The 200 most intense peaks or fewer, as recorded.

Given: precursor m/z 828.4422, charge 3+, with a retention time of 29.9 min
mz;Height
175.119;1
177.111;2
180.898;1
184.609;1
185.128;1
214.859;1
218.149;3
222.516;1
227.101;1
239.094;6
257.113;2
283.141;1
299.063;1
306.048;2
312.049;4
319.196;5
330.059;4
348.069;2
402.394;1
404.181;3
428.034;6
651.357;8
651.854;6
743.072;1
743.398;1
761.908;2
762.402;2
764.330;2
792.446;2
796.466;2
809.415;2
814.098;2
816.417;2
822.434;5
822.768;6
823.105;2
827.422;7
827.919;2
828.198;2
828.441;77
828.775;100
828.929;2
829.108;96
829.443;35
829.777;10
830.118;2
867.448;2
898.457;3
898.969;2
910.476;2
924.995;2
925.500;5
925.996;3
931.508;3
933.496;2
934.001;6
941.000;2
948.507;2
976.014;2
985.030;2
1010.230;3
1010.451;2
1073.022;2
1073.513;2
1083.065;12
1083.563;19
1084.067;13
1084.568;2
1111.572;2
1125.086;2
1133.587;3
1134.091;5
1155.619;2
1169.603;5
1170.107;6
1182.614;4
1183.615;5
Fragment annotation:
ion	m/z
y2 +AK	218.149
y3 +T	319.196
y12^2+	651.357
y17^2+	933.496
y20^3+ +FLT	743.072
b2 +[+27.9949]-VE	257.113
b3 +F	404.181
b10	1182.614
b19^2+	1083.065
b20^2+ +T	1133.587
y17-NH3^2+	924.995
precursor-H2O^3+	822.434
precursor^3+	828.441
y12^2+ isotope	651.854
precursor-H2O^3+ isotope	822.768
precursor-H2O^3+ 2nd isotope	823.105
precursor^3+ isotope	828.775
precursor^3+ 2nd isotope	829.108
precursor^3+ 3rd isotope	829.443
b19^2+ isotope	1083.563
b19^2+ 2nd isotope	1084.067
b19^2+ 3rd isotope	1084.568
b20^2+ isotope	1134.091
b10 isotope	1183.615
ID: [+27.9949]-VEFLTPPRVDLERVDVVGDTAK, 40% / something else, 60%

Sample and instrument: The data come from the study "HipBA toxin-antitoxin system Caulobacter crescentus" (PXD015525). The sample material stems from Caulobacter vibrioides NA1000. Conditions of this sample: strain: NA1000; material: cells; genotype: wild type; time: exponential phase; medium: PYE; extract: SCX fraction, IMAC phosphopeptide enrichment. The digestion used trypsin. The mass spectrometer used was Q Exactive, with HCD as the fragmentation method.